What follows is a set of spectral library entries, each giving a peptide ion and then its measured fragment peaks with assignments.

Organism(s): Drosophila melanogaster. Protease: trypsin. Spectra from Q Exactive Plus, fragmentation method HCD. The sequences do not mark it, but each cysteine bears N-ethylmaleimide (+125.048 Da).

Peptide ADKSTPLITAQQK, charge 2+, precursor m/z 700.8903
(97.169 | 310),(100.087 | 104),(112.716 | 87),(119.507 | 74),
(129.102 | 903) = y1-H2O,(133.950 | 83),(135.877 | 88),(141.598 | 82),
(144.825 | 81),(145.097 | 100),(147.113 | 103) = y1,(162.318 | 97),
(163.218 | 75),(174.700 | 101),(175.119 | 236),(186.087 | 109),
(200.139 | 155),(228.135 | 107),(239.095 | 186),(241.091 | 94),
(272.172 | 147),(295.103 | 121),(297.156 | 103) = b3-H2O,(396.519 | 106),
(402.197 | 95) = b4,(485.236 | 106) = b5-H2O,(503.246 | 337) = b5,(575.315 | 189) = y5,
(607.859 | 223) = y11 2+,(611.315 | 105),(640.212 | 105),(646.399 | 117),
(688.400 | 150) = y6,(690.805 | 107),(691.887 | 132) = prec-H2O 2+,(721.352 | 112),
(744.972 | 153),(752.759 | 115),(898.533 | 999) = y8,(999.576 | 159) = y9,
(1000.597 | 106),(1086.614 | 280) = y10,(1442.592 | 132)
Conf.: 0.99